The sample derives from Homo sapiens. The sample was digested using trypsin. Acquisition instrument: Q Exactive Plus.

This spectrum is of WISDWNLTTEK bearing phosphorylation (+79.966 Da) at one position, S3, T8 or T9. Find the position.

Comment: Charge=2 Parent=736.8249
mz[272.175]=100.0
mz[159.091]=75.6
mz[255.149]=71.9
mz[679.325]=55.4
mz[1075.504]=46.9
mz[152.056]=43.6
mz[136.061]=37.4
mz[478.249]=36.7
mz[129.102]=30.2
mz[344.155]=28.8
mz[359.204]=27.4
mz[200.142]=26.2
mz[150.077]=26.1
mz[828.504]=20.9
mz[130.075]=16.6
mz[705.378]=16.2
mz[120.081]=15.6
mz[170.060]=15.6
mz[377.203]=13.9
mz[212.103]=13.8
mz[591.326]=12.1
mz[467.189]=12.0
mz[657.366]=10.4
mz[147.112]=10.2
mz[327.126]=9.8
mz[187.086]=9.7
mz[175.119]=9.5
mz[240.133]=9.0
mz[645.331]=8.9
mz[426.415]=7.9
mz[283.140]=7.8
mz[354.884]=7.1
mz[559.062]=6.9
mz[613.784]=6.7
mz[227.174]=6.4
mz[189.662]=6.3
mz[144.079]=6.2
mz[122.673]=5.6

The site is S3: WIS(ph)DWNLTTEK. Ion(s) y4+ at 478.249, y5+ at 591.326 and y6+ at 705.378: match for S3, no match for T8. Evidence: y3+ at 377.203, y4+ at 478.249 and y6+ at 705.378. Fits S3. Does not fit T9.

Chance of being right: 99%
Peak identities: y1-H2O+ (129.102) | y1+ (147.112) | imm W (159.091) | a2+ (272.175) | y3+ (377.203) | y4+ (478.249) | y5+ (591.326) | y6+ (705.378) | y9-H3PO4+ (1075.504)